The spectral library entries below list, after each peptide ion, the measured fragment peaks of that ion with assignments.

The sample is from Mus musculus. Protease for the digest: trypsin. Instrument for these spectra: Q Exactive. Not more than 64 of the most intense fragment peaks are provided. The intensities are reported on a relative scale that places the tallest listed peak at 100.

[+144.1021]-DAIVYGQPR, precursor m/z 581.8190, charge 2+
110.071 32
112.087 8 immonium R-NH3
120.081 29
133.043 9
136.076 37 immonium Y
145.108 67 cleaved tag
149.614 9
149.647 8
158.092 30 y1-NH3
163.117 11
175.119 84 y1
188.150 12
208.072 9
226.118 9 int QP
228.182 11
232.141 13 a1
246.157 17
255.145 57 y2-NH3
258.193 9
260.137 39 b1
263.075 10
272.171 19 y2
273.168 9
274.152 9
291.069 8
291.214 97
292.178 9
300.156 9
303.178 17 a2
304.162 16
305.160 13
331.172 60 b2
362.252 18
388.195 33
402.246 22
405.259 12
416.263 32 a3
419.273 10
420.256 11
444.257 53 b3
454.277 10
457.252 20 y4
459.269 18
475.272 9
482.308 8
487.264 27
515.331 8 a4
530.308 8
543.327 23 b4
546.299 9
556.283 10
620.314 42 y5
660.329 8
684.390 8
719.383 72 y6
819.385 14
832.467 27 y7
903.504 49 y8
920.455 8
932.468 12
1001.498 12
1017.531 17
1018.530 100
1019.510 79
Reliability: 99%

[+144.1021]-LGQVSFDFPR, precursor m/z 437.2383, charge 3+
102.055 6
110.071 38
120.081 100 immonium F
130.065 12
136.076 46
140.032 8
140.081 7
145.109 41 cleaved tag
154.047 17
158.092 21 y1-NH3
159.092 16
159.121 18
163.118 7
169.133 8
175.119 69 y1
202.130 7
207.113 17 int SF-CO
212.103 19
228.052 15
228.183 7
230.199 11 a1
232.140 7
235.107 18 int SF
240.088 8
249.163 8
255.145 39 y2-NH3
258.193 27 b1
272.172 20 y2
291.215 81
303.119 8
311.171 10
315.214 9 b2
322.187 7
323.213 11
332.241 20
339.123 12
348.236 9
374.157 6
374.251 16
386.253 6
388.269 10
390.283 15
395.252 11
402.213 10 y3-NH3
404.298 10
408.198 10
415.278 28 a3
419.239 57 y3
428.261 9
443.273 83 b3
453.228 7
458.307 9
473.298 7
503.368 7
534.267 25 y4
542.340 11 b4
577.309 9
611.364 11 b5-H2O
630.319 7
647.398 10
681.334 18 y5
738.359 8
768.370 12 y6
778.420 14
Reliability: 99%

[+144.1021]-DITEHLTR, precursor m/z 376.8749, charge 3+
102.055 7 immonium E
110.071 100 immonium H
112.087 3 immonium R-NH3
120.081 8
136.076 10
144.077 2
145.108 16 cleaved tag
158.092 11 y1-NH3
163.118 10
169.134 4
173.116 3
175.119 40 y1
187.144 5 int IT-CO
188.151 15
201.123 9
215.139 4 int IT
216.145 9
221.103 5
223.155 7 int HL-CO
228.182 3
232.141 4 a1
249.098 6
251.150 10 int HL
259.140 10 y2-NH3
260.136 43 b1
262.151 4
263.658 8 y4++
276.166 21 y2
277.163 4
291.215 41
295.180 4
310.188 3
315.215 5
326.184 5
330.220 3
345.225 13 a2
354.213 2
362.251 3
371.240 3 y3-H2O
372.221 3 y3-NH3
373.220 16 b2
387.734 9
389.250 36 y3
390.283 6
413.216 10
430.242 5
438.284 22
446.272 3 a3
456.258 24 b3-H2O
473.284 4
474.266 5 b3
487.337 4
509.285 2 y4-NH3
526.309 11 y4
537.352 8
570.301 5
585.300 3 b4-H2O
603.311 8 b4
608.390 17
609.281 5
609.336 4
655.356 3 y5
756.400 2 y6
774.461 2
Reliability: 99%

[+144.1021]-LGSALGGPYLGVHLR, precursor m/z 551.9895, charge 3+
102.055 10
104.053 6
110.071 28 immonium H
120.081 8
136.076 23 immonium Y
145.108 13 cleaved tag
146.063 15
155.082 5 int GP
158.092 5 y1-NH3
174.058 20
175.119 40 y1
213.135 7 y3++
233.128 25 int PY-CO
258.193 6 b1
261.123 8 int PY
267.109 7
288.203 8 y2
291.215 24
293.688 6
294.156 11 int GVH
303.101 16
305.160 5
322.201 10
336.712 6
348.755 5
350.709 6
351.190 35
384.237 9 b3-H2O
400.724 5
402.247 13 b3
404.299 8
407.239 6 int LGVH
408.235 9 y3-NH3
412.287 5
425.262 17 y3
435.271 16
445.290 10 a4
455.274 18 b4-H2O
473.284 51 b4
515.332 5
524.331 10 y4
558.374 8 a5
564.315 39
581.352 100 y5
586.369 17 b5
643.391 21 b6
680.380 5
681.383 5
694.436 57 y6
698.409 6
700.412 86 b7
701.368 48
725.382 5
793.465 7
794.467 13
800.442 17
857.500 34 y7
929.485 14
932.533 10 a9
954.553 10 y8
956.528 7
957.531 41
960.528 11 b9
1068.595 10 y10
Reliability: 99%

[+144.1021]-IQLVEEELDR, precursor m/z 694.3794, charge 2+
102.055 5 immonium E
104.053 6
110.071 14
112.087 4 immonium R-NH3
120.081 10
133.043 6
136.076 11
145.108 64 cleaved tag
145.114 5
158.092 12 y1-NH3
163.118 5
175.119 100 y1
197.128 5
214.155 4 int QL-CO
229.118 10 int VE
230.198 16 a1
232.112 4
241.082 8 int EE-H2O
242.150 13 int QL
258.193 25 b1
259.092 11 int EE
273.119 14 y2-NH3
274.152 4
290.146 6 y2
291.215 25
324.190 5
341.218 5 int QLV
355.234 7
358.161 6 int VEE
358.257 5 a2
370.124 6 int EEE-H2O
386.207 8 y3-NH3
386.252 46 b2
388.135 9 int EEE
388.268 5
403.230 23 y3
420.258 4
445.217 6 y7++
471.341 10 a3
486.304 8
487.203 6 int VEEE
499.336 40 b3
532.273 25 y4
598.406 16 b4
638.362 4
643.306 4 y5-H2O
656.375 11
661.315 29 y5
674.384 5
727.448 11 b5
772.349 7 y6-H2O
790.358 34 y6
800.343 4
856.492 8 b6
889.427 52 y7
907.360 6
914.366 4
985.537 6 b7
1002.511 51 y8
1112.559 16 y9-H2O
1113.545 32 y9-NH3
1130.569 65 y9
1208.618 4
1243.653 83
Reliability: 99%

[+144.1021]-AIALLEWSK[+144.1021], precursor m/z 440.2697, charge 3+
102.055 13 immonium E
110.071 11
120.081 22
130.065 14
132.081 8
136.076 20
143.109 2
145.108 16 cleaved tag
154.047 4
158.092 3
159.092 53 immonium W
168.102 2
170.060 7
173.092 5
175.119 17
185.165 14
187.087 5
215.139 3
216.145 13 b1
227.175 3 int LL
228.052 23
255.145 11
258.193 4
259.139 3
268.166 2
270.123 8
272.171 5
274.153 8 y3-NH3++
279.133 3
291.214 42 y1
301.235 5 a2
327.214 6
329.231 23 b2
348.237 3
360.235 5 y2-H2O
372.273 7 a3
374.215 12
376.241 2
378.247 62 y2
386.252 2
388.232 3
389.251 11
392.181 2
398.264 6
400.267 100 b3
404.299 5
416.226 3
433.198 3
433.251 3
459.303 3
485.357 10 a4
487.299 12
504.278 4
513.352 46 b4
547.298 3 y3-NH3
563.277 3
564.327 18 y3
626.436 7 b5
660.325 4
667.341 17
675.361 8 y4-H2O
676.355 3
693.368 6 y4
766.409 4
Reliability: 99%